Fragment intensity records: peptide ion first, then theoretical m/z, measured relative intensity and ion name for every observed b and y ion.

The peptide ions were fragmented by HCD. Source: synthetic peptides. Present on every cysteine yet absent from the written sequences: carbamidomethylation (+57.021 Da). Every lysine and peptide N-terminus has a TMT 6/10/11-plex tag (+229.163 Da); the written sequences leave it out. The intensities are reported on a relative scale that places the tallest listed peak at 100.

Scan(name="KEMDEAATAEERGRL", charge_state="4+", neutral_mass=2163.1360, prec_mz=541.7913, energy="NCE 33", MZ=[132.102, 251.166, 294.218, 315.688, 345.224, 358.739, 380.209, 415.728, 424.259, 466.251, 481.773, 501.770, 537.289, 546.294, 581.813, 601.810, 607.314, 617.331, 626.321, 667.855, 703.374, 724.844, 767.895, 789.365, 832.416], relInt=[3, 17, 9, 100, 6, 17, 1, 1, 5, 2, 41, 2, 38, 30, 37, 22, 3, 36, 2, 19, 11, 5, 23, 1, 3], ion=["y1", "y4++", "b1++", "y5++", "y3", "b2++", "y6++", "y7++", "b3++", "y8++", "b4++", "y9++", "y10++", "b5++", "b6++", "y11++", "b12+++", "b7++", "b13+++", "b8++", "b9++", "y13++", "b10++", "y14++", "b11++"])

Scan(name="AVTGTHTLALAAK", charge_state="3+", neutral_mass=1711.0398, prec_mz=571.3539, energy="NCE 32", MZ=[301.207, 376.276, 398.729, 400.276, 447.313, 449.253, 501.323, 505.795, 518.350, 541.314, 558.345, 597.856, 631.434, 633.374, 659.393, 702.471, 796.451, 815.555, 916.603], relInt=[2, 28, 44, 2, 53, 97, 2, 42, 81, 100, 4, 18, 60, 7, 34, 64, 5, 29, 13], ion=["b1", "y1", "b6++", "b2", "y2", "b7++", "b3", "b8++", "y3", "b9++", "b4", "b10++", "y4", "b11++", "b5", "y5", "b6", "y6", "y7"])

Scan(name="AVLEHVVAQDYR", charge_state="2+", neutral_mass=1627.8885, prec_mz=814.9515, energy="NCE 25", MZ=[175.119, 301.207, 338.182, 400.276, 453.209, 513.360, 581.268, 642.402, 646.364, 652.305, 751.373, 779.461, 850.442, 878.530, 977.598, 987.501, 1048.635, 1116.543, 1176.694, 1229.627, 1291.721, 1328.696], relInt=[5, 11, 100, 14, 2, 11, 2, 16, 2, 7, 7, 8, 3, 10, 5, 10, 3, 6, 2, 6, 36, 3], ion=["y1", "b1", "y2", "b2", "y3", "b3", "y4", "b4", "b10++", "y5", "y6", "b5", "y7", "b6", "b7", "y8", "b8", "y9", "b9", "y10", "b10", "y11"])

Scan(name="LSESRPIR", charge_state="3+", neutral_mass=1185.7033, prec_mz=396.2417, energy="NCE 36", MZ=[175.119, 193.132, 271.182, 288.203, 314.698, 343.254, 379.219, 385.256, 401.735, 422.735, 430.286, 450.261, 559.329, 646.361, 757.432, 844.464], relInt=[94, 12, 6, 12, 100, 28, 3, 73, 19, 12, 38, 7, 41, 8, 2, 3], ion=["y1", "y3++", "y4++", "y2", "y5++", "b1", "y6++", "y3", "b5++", "y7++", "b2", "b6++", "b3", "b4", "y6", "y7"])

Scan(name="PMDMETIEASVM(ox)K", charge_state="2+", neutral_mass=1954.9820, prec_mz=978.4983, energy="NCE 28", MZ=[376.276, 458.263, 523.311, 573.290, 622.380, 704.331, 709.412, 780.449, 833.373, 909.491, 934.421, 1022.575, 1047.505, 1123.623, 1176.548, 1247.585, 1252.666, 1334.617, 1383.706, 1433.685, 1580.721], relInt=[53, 15, 12, 100, 5, 10, 13, 12, 22, 15, 20, 6, 17, 10, 21, 12, 4, 11, 19, 5, 6], ion=["y1", "b2", "y2", "b3", "y3", "b4", "y4", "y5", "b5", "y6", "b6", "y7", "b7", "y8", "b8", "b9", "y9", "b10", "y10", "b11", "b12"])